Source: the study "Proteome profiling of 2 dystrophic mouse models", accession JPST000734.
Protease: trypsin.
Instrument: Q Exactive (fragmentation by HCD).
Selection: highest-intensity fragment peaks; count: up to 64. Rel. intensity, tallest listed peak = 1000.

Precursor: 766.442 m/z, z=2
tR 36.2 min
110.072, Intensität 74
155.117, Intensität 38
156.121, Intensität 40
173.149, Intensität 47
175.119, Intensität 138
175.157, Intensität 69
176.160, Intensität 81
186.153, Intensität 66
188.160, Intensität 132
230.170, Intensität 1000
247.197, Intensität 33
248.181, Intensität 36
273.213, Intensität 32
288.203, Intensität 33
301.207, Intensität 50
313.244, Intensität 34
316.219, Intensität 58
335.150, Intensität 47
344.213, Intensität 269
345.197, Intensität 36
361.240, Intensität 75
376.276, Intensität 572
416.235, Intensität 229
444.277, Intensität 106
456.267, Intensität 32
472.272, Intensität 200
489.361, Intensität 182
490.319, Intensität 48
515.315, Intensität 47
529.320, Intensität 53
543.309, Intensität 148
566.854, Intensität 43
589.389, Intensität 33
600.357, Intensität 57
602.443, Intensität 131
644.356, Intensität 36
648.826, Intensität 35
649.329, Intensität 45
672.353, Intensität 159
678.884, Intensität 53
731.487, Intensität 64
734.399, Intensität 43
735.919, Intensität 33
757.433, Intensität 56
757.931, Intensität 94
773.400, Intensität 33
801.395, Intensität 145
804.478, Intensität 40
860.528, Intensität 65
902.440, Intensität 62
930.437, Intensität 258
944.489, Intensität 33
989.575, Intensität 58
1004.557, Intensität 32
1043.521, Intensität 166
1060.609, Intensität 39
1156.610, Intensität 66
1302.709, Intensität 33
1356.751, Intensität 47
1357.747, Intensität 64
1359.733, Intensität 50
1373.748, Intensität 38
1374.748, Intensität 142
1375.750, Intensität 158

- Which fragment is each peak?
  y_1 376.276
y_2 489.361
y_3 602.443
y_4 731.487
y_5 860.528
y_6 989.575
y_7 1060.609
b_1 344.213
b_2 472.272
b_3 543.309
b_4 672.353
b_5 801.395
b_6 930.437
b_7 1043.521
b_8 1156.610
a_1 316.219
a_2 444.277
a_3 515.315
a_4 644.356
a_5 773.400
a_6 902.440
p-H2O++ 757.433
p-NH3++ 757.931
tag ion 230.170

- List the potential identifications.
  [TMT6plex]-NQAEEELIK[TMT6plex] - 0.99

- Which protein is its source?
  Myc box-dependent-interacting protein 1 (Bin1, O08539), residues 203 to 211.

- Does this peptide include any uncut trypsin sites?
  It has none.

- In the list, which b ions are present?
  b1, b2, b3, b4, b5, b6, b7 and b8.